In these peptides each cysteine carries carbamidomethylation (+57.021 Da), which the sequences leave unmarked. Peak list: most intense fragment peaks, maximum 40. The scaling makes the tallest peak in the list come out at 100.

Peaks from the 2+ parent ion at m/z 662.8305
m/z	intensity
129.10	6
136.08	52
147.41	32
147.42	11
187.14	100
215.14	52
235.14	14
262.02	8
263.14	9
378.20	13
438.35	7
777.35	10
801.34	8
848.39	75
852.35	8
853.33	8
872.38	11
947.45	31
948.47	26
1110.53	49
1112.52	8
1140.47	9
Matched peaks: {"777.35": "y(6)", "848.39": "y(7)", "947.45": "y(8)", "1110.53": "y(9)", "215.14": "b(2)", "378.20": "b(3)", "129.10": "y(1)-H2O", "187.14": "a(2)", "235.14": "internal-YV-CO", "263.14": "internal-YV", "136.08": "imm(Y)"}
Peptide candidates:
* TLYVADTYNHK	90%
Molecular formula: C60H89N15O19 | Mass error: +0.4 ppm | Explained intensity: 75% | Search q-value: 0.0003 | Neutral mass: 1323.646 Da | Residues the ladder does not order: T1-L2, D6-K11

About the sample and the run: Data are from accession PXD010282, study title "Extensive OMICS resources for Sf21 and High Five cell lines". The study covers Spodoptera frugiperda and Trichoplusia ni. Sample conditions: strain: High Five; material: cells; extract: tryptic peptides, high pH reversed-phase prefractionated; method: MaxQuant Andromeda peak list, HCD FTMS. The protein sample was treated with trypsin for digestion. Processing: isotope clusters collapsed and converted to charge 1; other peaks left as measured.